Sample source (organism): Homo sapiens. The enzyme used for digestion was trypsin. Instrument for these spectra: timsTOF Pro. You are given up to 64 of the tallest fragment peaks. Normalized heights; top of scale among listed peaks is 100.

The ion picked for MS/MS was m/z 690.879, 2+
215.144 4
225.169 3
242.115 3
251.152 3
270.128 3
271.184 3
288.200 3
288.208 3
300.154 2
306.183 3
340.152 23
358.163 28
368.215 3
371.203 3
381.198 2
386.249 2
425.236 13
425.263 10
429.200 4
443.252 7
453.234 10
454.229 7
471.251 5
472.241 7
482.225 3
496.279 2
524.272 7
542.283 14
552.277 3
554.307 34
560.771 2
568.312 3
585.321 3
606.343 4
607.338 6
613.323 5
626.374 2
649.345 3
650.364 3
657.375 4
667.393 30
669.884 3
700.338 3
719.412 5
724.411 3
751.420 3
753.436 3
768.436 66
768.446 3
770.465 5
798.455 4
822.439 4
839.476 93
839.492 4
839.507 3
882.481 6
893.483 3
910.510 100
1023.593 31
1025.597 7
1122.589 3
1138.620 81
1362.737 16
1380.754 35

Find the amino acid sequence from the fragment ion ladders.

Charge 2+ and m/z 690.879 put the neutral mass of the precursor at 1379.743 Da.

In the y series, reading runs from the C-terminus and begins at water plus a proton (19.018):
y2 288.200: +269.182 = a gap, perhaps L/I + R
y3 425.263: +137.063 = H
y4 554.307: +129.044 = E
y5 667.393: +113.086 = L/I
y6 768.436: +101.043 = T
y7 839.476: +71.040 = A
y8 910.510: +71.034 = A
y9 1023.593: +113.083 = L/I
y10 1138.620: +115.027 = D
From the end of the y ladder to the whole peptide (MH+): 242.13 = a gap, perhaps E + L/I, or K + N

b ions in order from the N-terminus, measured from a proton (1.007):
b? 358.163: +357.156 = a gap of unknown composition
b? 471.251: +113.088 = L/I
b? 542.283: +71.032 = A
b? 613.323: +71.040 = A

Result: [242.13]DLAATLEH[269.182], incomplete where a mass is shown. Leu and Ile weigh the same, so both are written L.

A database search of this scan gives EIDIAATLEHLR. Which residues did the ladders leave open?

EI weighs 242.127, for the gap of 242.13.
LR weighs 269.185, for the gap of 269.182.
The peptide's calculated mass is 1379.741 Da.

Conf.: 0.99
Identified fragments:
  251.152 internal HL
  288.200 y2
  300.154 internal DIA
  340.152 b3-H2O
  358.163 b3
  425.263 y3
  443.252 a4
  453.234 b4-H2O
  471.251 b4
  524.272 b5-H2O
  542.283 b5
  554.307 y4
  585.321 a6
  613.323 b6
  650.364 y5-NH3
  667.393 y5
  751.420 y6-NH3
  768.436 y6
  822.439 y7-NH3
  839.476 y7
  893.483 y8-NH3
  910.510 y8
  1023.593 y9
  1138.620 y10
  1380.754 precursor